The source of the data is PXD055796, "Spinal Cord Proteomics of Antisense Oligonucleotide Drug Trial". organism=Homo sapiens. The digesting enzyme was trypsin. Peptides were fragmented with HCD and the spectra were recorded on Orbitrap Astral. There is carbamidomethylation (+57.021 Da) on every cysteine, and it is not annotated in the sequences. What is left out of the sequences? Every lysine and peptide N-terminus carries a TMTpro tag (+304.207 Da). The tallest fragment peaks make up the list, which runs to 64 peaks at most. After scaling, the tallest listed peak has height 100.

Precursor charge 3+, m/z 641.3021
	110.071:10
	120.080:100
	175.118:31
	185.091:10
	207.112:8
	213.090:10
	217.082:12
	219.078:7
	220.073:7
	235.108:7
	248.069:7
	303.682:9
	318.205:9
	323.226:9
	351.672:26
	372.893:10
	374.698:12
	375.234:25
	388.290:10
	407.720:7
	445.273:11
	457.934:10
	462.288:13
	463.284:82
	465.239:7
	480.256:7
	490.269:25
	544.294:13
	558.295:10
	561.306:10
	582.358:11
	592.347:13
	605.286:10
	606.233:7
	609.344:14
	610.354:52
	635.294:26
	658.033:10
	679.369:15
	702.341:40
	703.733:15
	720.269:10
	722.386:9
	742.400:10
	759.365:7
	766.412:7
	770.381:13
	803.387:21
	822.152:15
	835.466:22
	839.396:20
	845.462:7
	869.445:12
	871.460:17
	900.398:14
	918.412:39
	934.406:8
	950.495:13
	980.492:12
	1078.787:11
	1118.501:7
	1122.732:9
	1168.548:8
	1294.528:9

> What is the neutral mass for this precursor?
1920.884 Da, the result of (m/z minus 1.00728) times 3.

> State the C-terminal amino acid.
Arginine, i.e. R.

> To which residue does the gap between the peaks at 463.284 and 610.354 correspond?
Observed 147.070, residue mass 147.068, matched to phenylalanine (F).

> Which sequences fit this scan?
GTFCSFDTPDDSIR 99%

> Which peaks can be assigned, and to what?
immonium F at 120.080, y(1) at 175.118, int. SF-CO at 207.112, int. DT at 217.082, int. CS-CO at 220.073, int. SF at 235.108, int. CS at 248.069, y(6)(2+) at 351.672, y(3) at 375.234, b(2)-H2O at 445.273, b(2) at 463.284, y(4) at 490.269, a(3) at 582.358, b(3)-H2O at 592.347, y(5) at 605.286, b(3) at 610.354, prec-H2O(3+) at 635.294, y(6) at 702.341, b(4) at 770.381, y(7) at 803.387, b(5)-H2O at 839.396, y(8)-H2O at 900.398, y(8) at 918.412, y(11)-H2O at 1294.528

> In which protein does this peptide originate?
4-aminobutyrate aminotransferase, mitochondrial (ABAT, P80404), residues 437 to 450.

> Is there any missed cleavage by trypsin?
It has none.